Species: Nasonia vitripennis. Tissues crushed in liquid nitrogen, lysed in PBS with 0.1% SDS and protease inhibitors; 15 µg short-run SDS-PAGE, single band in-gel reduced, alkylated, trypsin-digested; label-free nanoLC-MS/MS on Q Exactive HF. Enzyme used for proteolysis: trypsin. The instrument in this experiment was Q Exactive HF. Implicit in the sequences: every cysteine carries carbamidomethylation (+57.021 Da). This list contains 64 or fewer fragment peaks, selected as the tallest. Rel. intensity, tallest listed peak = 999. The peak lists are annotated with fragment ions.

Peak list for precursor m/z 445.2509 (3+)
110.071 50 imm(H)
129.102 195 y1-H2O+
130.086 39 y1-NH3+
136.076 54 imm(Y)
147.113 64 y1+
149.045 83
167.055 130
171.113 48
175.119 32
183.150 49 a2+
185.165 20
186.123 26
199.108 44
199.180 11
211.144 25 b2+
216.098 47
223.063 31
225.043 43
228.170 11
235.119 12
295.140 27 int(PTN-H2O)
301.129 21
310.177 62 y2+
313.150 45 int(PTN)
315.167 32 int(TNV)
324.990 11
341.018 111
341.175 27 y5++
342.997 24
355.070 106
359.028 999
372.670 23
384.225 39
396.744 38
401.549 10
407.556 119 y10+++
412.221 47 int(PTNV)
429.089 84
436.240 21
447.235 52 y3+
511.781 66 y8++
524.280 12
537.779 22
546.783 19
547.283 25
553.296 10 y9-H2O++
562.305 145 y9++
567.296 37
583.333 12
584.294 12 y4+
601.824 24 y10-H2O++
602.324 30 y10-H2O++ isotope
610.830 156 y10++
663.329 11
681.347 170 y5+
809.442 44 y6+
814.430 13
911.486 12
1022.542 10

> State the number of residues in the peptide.
Residues: 11.

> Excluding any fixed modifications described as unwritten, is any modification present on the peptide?
No.

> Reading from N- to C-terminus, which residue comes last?
The residue is lysine (K).

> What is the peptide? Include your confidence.
LPTNVKPHHYK
Confidence in the match: confident, 99%